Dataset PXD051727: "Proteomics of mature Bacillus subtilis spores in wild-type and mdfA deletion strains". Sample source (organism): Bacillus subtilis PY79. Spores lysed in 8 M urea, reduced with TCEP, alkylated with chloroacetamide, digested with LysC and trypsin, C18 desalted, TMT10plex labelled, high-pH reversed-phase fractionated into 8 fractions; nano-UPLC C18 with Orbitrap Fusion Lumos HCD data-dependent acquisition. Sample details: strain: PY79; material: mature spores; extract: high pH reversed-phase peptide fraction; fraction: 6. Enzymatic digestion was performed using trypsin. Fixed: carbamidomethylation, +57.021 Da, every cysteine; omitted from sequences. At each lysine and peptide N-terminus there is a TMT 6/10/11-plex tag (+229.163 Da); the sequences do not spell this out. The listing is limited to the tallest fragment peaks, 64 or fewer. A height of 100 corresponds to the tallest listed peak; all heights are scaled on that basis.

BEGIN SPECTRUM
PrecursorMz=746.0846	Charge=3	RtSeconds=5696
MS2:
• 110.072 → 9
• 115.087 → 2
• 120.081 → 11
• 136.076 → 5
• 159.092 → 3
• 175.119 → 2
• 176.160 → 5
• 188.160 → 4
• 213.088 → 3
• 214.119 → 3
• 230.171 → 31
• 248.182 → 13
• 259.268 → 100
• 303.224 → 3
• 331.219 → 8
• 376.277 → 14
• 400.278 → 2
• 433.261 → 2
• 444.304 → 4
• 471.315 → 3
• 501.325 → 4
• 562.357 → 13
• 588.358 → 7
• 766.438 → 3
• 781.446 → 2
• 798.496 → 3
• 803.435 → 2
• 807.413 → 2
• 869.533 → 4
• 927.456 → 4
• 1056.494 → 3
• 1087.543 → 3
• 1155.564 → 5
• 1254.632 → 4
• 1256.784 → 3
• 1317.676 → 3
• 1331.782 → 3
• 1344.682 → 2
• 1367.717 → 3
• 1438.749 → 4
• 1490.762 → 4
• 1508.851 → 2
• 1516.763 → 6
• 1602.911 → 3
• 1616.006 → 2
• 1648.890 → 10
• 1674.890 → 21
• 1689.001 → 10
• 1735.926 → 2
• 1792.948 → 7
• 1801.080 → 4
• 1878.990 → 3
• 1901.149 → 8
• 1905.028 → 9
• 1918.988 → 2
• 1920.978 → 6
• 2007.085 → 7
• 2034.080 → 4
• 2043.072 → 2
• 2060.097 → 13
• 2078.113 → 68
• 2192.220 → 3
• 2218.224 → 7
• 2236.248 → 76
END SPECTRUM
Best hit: TLGSPIALVVENNDWK with a sodium ion in place of a proton (+21.982 Da); the site is not settled - very likely
Organism: Bacillus subtilis | Measured neutral mass: 2235.232 Da
Ions assigned: imm W (159.092) | whole tag (230.171) | a1 (303.224) | b1 (331.219) | y1 (376.277) | b2 (444.304) | b3 (501.325) | y2 (562.357) | b4 (588.358) | b6 (798.496) | b7 (869.533) | y6 (1056.494) | y7 (1155.564) | y8 (1254.632) | b11 (1331.782) | y9 (1367.717) | y10 (1438.749) | y12 (1648.890) | b14 (1674.890) | y13 (1735.926) | y14 (1792.948) | parent (2236.248)